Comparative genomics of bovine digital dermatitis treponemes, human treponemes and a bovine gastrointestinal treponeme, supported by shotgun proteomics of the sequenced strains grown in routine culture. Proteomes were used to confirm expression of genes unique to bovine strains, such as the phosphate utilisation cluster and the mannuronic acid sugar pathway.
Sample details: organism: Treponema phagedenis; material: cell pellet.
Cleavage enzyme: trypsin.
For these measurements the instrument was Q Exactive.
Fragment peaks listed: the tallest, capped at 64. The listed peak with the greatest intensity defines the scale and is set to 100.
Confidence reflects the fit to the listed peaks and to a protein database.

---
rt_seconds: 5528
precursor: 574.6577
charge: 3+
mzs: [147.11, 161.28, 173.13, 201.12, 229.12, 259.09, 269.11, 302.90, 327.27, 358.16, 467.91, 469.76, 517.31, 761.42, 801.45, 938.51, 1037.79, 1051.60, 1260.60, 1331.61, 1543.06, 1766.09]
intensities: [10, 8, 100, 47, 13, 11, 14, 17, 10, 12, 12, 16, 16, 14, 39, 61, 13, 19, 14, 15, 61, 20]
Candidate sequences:
- SIVEEIIHNAVSAALR [high]
Theoretical neutral mass: 1720.9472 Da
Observed mass: 1720.951 Da
Order taken from the database: S1-I2, V3-I6, N9-V11, S12-R16
Assigned peaks:
mz,ion
173.13,a2
938.51,y9
201.12,b2
801.45,y8
1051.60,y10
469.76,y9++
517.31,y5
761.42,y14++
229.12,int(VE)
358.16,int(VEE)
259.09,int(EE)